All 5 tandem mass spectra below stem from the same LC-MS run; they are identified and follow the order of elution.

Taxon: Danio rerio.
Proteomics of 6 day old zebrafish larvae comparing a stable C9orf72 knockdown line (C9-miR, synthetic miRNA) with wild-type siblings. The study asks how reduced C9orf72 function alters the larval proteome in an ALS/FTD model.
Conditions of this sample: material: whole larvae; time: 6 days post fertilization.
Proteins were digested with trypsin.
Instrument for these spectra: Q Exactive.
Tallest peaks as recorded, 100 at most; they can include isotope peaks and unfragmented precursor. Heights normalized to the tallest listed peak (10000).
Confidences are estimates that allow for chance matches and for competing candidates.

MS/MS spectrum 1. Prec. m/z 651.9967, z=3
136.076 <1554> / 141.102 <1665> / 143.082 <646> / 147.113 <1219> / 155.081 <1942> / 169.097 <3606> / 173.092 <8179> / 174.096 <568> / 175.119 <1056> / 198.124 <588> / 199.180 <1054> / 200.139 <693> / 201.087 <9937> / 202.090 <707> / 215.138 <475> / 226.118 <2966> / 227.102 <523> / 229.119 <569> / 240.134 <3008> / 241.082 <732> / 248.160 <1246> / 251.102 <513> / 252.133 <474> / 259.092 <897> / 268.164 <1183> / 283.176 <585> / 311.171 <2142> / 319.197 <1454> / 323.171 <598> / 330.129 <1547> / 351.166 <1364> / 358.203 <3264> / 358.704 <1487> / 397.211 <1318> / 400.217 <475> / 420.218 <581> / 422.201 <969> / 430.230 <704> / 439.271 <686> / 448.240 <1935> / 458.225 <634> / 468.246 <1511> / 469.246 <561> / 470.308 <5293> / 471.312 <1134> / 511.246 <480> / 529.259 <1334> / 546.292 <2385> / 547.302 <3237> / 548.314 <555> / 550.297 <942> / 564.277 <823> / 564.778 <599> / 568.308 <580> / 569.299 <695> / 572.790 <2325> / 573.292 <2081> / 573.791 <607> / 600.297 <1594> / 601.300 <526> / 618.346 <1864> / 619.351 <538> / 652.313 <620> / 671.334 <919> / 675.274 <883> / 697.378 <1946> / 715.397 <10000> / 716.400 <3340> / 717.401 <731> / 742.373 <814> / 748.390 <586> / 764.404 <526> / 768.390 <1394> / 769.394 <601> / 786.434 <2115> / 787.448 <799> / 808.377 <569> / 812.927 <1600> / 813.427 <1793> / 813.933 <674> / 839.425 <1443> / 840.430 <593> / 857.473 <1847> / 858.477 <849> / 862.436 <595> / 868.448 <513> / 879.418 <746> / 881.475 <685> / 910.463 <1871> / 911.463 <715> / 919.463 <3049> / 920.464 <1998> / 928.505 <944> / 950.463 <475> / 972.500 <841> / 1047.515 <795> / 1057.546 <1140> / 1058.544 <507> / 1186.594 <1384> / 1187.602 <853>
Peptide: AEEPAAAKEEAAAPAVEATK (confident)
Chemical formula: C83H136N22O32
Calculated monoisotopic mass: 1952.9691 Da
Order taken from the database: A1-E2, A5-K8, A15-V16
Peak annotations: 141.102 int(PA-CO); 143.082 int(AA); 147.113 y(1); 169.097 int(PA); 173.092 a(2); 174.096 a(2) iso1; 200.139 int(AK); 201.087 b(2); 202.090 b(2) iso1; 227.102 int(EP); 229.119 int(VE); 240.134 int(PAA); 241.082 int(EE-H2O); 248.160 y(2); 259.092 int(EE); 268.164 int(PAV); 311.171 int(PAAA); 319.197 y(3); 330.129 b(3); 358.203 y(7) 2+; 358.704 y(7) 2+ iso1; 397.211 int(PAVE); 400.217 int(AAKE); 430.230 y(4)-H2O; 448.240 y(4); 458.225 int(AKEE); 468.246 int(PAVEA); 469.246 int(PAVEA) iso1; 568.308 int(PAAAKE); 618.346 y(6); 619.351 y(6) iso1; 715.397 y(7); 716.400 y(7) iso1; 717.401 y(7) iso2; 764.404 y(16) 2+; 768.390 b(8); 769.394 b(8) iso1; 786.434 y(8); 812.927 y(17) 2+; 813.427 y(17) 2+ iso1; 813.933 y(17) 2+ iso2; 857.473 y(9); 858.477 y(9) iso1; 868.448 y(18)-H2O 2+; 879.418 b(9)-H2O; 928.505 y(10); 1057.546 y(11); 1058.544 y(11) iso1; 1186.594 y(12); 1187.602 y(12) iso1

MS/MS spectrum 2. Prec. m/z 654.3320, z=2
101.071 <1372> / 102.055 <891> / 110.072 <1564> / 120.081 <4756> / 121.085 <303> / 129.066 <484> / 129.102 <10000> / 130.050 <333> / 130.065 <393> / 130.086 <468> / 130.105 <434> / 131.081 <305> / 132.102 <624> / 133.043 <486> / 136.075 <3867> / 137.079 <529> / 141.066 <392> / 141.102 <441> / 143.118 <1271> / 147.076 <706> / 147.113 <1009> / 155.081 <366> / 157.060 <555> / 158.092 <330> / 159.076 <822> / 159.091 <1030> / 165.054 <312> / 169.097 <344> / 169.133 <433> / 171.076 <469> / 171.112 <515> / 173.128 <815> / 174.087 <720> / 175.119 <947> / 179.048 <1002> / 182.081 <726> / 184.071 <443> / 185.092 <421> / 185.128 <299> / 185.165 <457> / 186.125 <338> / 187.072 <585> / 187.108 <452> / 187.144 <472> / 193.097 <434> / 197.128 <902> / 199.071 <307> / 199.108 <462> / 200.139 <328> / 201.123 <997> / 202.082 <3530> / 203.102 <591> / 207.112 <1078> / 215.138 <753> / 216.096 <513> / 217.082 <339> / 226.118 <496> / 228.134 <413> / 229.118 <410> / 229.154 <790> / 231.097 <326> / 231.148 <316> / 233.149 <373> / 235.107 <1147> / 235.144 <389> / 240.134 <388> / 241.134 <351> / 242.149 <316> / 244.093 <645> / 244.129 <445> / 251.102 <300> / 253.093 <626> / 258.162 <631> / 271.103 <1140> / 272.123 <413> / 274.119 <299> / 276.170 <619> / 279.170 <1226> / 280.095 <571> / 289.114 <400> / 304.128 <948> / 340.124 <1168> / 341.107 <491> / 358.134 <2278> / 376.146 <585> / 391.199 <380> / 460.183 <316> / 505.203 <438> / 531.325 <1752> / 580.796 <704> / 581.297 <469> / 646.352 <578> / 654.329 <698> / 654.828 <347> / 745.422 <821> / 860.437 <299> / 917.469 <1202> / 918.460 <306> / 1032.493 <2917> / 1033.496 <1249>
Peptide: FKDGDVDGVLSR (confident)
Chemical formula: C56H90N16O20
Calculated monoisotopic mass: 1306.6517 Da
Order taken from the database: G8-S11
Peak annotations: 120.081 imm(F); 121.085 imm(F) iso1; 158.092 y(1)-NH3; 175.119 y(1); 258.162 b(2)-H2O; 276.170 b(2); 391.199 b(3); 531.325 y(5); 580.796 y(11) 2+; 581.297 y(11) 2+ iso1; 646.352 y(6); 654.329 parent 2+; 654.828 parent 2+ iso1; 745.422 y(7); 860.437 y(8); 917.469 y(9); 1032.493 y(10); 1033.496 y(10) iso1

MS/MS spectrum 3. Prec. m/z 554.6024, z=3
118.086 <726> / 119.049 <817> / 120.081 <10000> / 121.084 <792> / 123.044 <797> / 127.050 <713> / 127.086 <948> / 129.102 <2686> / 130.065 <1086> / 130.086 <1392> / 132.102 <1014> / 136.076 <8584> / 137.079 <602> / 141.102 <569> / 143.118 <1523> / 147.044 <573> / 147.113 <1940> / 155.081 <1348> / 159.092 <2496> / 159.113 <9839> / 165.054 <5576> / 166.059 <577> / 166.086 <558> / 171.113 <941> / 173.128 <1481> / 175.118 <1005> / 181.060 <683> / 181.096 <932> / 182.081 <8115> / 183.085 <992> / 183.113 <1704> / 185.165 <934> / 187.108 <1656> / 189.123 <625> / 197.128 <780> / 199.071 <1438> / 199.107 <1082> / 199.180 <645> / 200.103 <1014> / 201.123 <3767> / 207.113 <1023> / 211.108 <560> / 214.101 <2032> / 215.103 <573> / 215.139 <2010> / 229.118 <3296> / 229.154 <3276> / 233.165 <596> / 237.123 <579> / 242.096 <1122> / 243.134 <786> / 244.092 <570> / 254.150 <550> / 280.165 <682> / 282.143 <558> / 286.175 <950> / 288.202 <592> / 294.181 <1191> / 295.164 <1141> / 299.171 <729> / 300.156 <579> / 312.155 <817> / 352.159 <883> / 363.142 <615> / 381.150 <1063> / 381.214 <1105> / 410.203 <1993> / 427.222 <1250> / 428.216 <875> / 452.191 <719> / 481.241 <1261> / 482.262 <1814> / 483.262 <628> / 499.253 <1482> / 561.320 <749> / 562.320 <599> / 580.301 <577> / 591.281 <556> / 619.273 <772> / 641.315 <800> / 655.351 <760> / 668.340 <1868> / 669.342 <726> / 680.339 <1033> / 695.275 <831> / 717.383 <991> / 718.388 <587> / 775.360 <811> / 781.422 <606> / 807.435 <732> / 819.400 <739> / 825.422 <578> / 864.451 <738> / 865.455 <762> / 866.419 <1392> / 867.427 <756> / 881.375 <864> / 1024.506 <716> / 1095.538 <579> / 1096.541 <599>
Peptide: SVDQHANEIWTSFK (confident)
Chemical formula: C74H108N20O24
Calculated monoisotopic mass: 1660.7845 Da
Order taken from the database: S1-V2, D3-H5, N7-E8
Peak annotations: 120.081 imm(F); 121.084 imm(F) iso1; 129.102 y(1)-H2O; 130.086 y(1)-NH3; 147.113 y(1); 159.092 imm(W); 159.113 a(2); 187.108 b(2); 294.181 y(2); 381.150 int(DQH); 381.214 y(3); 428.216 int(ANEI); 452.191 int(DQHA); 482.262 y(4); 483.262 y(4) iso1; 668.340 y(5); 669.342 y(5) iso1; 781.422 y(6); 881.375 b(8); 1024.506 y(8); 1095.538 y(9); 1096.541 y(9) iso1

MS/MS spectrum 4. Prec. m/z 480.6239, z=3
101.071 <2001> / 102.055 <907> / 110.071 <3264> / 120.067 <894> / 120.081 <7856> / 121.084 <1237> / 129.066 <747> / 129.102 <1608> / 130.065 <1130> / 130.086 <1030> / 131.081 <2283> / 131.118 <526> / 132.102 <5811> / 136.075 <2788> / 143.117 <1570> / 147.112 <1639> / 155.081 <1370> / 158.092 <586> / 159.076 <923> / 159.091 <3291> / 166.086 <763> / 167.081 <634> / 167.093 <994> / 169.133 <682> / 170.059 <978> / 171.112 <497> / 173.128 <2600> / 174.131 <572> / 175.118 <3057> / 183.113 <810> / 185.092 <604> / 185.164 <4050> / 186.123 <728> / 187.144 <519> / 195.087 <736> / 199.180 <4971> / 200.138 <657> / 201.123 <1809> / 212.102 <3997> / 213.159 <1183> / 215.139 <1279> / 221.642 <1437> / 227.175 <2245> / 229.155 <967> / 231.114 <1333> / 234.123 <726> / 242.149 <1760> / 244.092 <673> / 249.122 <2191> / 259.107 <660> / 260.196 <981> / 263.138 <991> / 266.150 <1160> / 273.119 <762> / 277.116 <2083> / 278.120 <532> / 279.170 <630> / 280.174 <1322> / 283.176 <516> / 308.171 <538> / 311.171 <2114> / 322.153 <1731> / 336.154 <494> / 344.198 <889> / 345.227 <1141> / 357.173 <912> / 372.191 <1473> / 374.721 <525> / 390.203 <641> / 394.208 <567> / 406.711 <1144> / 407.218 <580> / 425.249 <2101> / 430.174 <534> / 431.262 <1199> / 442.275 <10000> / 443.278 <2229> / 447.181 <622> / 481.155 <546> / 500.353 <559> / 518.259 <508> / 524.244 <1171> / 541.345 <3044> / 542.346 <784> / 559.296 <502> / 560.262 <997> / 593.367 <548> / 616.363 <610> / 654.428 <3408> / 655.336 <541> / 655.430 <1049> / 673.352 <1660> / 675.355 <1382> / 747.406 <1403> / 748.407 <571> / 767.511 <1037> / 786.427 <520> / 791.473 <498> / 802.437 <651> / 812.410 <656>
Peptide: LISSSGQILVPGIR (confident)
Chemical formula: C64H114N18O19
Calculated monoisotopic mass: 1438.8508 Da
Order taken from the database: S3-Q7, G12-I13
Peak annotations: 101.071 imm(Q); 158.092 y(1)-NH3; 175.118 y(1); 199.180 a(2); 221.642 y(4) 2+; 227.175 b(2); 273.119 int(SGQ); 345.227 y(3); 425.249 y(4)-NH3; 442.275 y(4); 443.278 y(4) iso1; 541.345 y(5); 542.346 y(5) iso1; 654.428 y(6); 655.336 b(7)-H2O; 655.430 y(6) iso1; 673.352 b(7); 767.511 y(7); 786.427 b(8)

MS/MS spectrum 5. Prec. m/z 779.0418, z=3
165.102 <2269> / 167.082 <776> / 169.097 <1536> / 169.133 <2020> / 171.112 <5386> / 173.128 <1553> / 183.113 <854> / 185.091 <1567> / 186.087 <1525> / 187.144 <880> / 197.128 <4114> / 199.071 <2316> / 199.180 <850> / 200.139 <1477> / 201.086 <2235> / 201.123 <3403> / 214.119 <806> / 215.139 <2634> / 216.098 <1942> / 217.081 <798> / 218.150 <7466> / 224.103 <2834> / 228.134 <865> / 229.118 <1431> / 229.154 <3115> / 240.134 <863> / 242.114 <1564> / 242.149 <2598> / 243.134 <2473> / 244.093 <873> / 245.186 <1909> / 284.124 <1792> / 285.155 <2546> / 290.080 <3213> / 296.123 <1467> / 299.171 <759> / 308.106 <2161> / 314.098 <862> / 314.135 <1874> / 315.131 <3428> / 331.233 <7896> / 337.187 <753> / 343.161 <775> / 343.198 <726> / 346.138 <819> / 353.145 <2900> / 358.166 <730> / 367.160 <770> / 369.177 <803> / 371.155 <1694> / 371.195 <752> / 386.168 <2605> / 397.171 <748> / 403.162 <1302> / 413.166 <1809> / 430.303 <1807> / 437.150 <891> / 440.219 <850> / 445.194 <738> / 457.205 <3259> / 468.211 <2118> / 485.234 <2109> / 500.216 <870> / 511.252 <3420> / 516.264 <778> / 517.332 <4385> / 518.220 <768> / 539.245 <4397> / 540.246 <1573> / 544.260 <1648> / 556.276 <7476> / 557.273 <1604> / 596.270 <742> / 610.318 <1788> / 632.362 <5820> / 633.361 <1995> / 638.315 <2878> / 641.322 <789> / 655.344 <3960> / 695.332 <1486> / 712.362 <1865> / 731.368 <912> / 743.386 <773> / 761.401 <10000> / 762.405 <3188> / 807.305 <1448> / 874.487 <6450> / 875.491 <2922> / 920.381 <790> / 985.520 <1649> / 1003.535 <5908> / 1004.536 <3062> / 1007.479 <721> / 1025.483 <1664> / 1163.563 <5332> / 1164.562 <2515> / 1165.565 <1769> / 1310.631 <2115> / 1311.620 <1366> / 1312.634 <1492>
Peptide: VAAENAVGPSEFC[Carbamidomethyl]ELEDSVLAK (confident)
Chemical formula: C100H159N25O37S
Calculated monoisotopic mass: 2334.1049 Da
Order taken from the database: V1-A2, P9-E11, A21-K22
Peak annotations: 167.082 int(PS-H2O); 171.112 b(2); 185.091 int(PS); 186.087 int(NA); 199.071 int(SE-H2O); 200.139 y(2)-H2O; 201.086 int(AE); 201.123 y(2)-NH3; 215.139 int(EL-CO); 216.098 int(EN-CO); 217.081 int(SE); 218.150 y(2); 224.103 int(GPS-H2O); 228.134 int(AVG); 242.114 int(GPS); 242.149 b(3); 243.134 int(EL); 244.093 int(EN); 285.155 int(NAV); 290.080 int(C[Carbamidomethyl]E); 296.123 int(PSE-H2O); 308.106 int(FC[Carbamidomethyl]); 314.135 int(PSE); 315.131 int(AEN); 331.233 y(3); 343.198 a(4); 371.155 int(GPSE); 371.195 b(4); 386.168 int(AAEN); 403.162 int(C[Carbamidomethyl]EL); 430.303 y(4); 437.150 int(EFC[Carbamidomethyl]); 445.194 int(LEDS); 468.211 b(5)-NH3; 485.234 b(5); 517.332 y(5); 539.245 b(6)-NH3; 540.246 b(6)-NH3 iso1; 556.276 b(6); 632.362 y(6); 633.361 y(6) iso1; 638.315 b(7)-NH3; 655.344 b(7); 695.332 b(8)-NH3; 712.362 b(8); 743.386 y(7)-H2O; 761.401 y(7); 762.405 y(7) iso1; 874.487 y(8); 875.491 y(8) iso1; 985.520 y(9)-H2O; 1003.535 y(9); 1004.536 y(9) iso1; 1007.479 b(11)-H2O; 1025.483 b(11); 1163.563 y(10); 1164.562 y(10) iso1; 1165.565 y(10) iso2; 1310.631 y(11)